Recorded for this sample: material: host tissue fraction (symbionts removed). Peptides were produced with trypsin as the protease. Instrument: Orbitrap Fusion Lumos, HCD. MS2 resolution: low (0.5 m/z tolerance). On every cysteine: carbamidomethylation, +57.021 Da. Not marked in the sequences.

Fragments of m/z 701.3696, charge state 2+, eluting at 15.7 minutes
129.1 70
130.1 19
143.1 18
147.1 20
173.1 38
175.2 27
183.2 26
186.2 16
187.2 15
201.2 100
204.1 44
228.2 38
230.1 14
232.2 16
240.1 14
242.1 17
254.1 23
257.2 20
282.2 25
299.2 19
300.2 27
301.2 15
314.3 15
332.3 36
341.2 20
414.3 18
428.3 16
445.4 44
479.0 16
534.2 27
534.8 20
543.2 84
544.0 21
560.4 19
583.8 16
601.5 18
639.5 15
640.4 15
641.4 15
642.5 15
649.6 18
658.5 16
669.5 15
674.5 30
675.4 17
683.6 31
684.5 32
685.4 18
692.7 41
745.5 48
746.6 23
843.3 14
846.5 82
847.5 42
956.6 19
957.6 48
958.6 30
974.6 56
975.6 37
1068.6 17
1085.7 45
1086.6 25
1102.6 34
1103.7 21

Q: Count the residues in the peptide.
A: Number of residues: 13.

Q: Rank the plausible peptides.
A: EAVQQTANDLKGK
Confidence in the match: 99%
Competing matches: nothing close

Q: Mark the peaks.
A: 129.1 [y1-H2O], 147.1 [y1], 173.1 [a2], 183.2 [b2-H2O], 186.2 [y2-H2O], 201.2 [b2], 204.1 [y2], 282.2 [b3-H2O], 300.2 [b3], 314.3 [y3-H2O], 332.3 [y3], 428.3 [b4], 445.4 [y4], 560.4 [y5], 601.5 [y11++], 639.5 [b6-H2O], 674.5 [y6], 675.4 [y6 iso1], 692.7 [precursor-H2O++], 745.5 [y7], 746.6 [y7 iso1], 846.5 [y8], 847.5 [y8 iso1], 956.6 [y9-H2O], 957.6 [b9 or y9-NH3], 974.6 [y9], 975.6 [y9 iso1], 1102.6 [y10], 1103.7 [y10 iso1]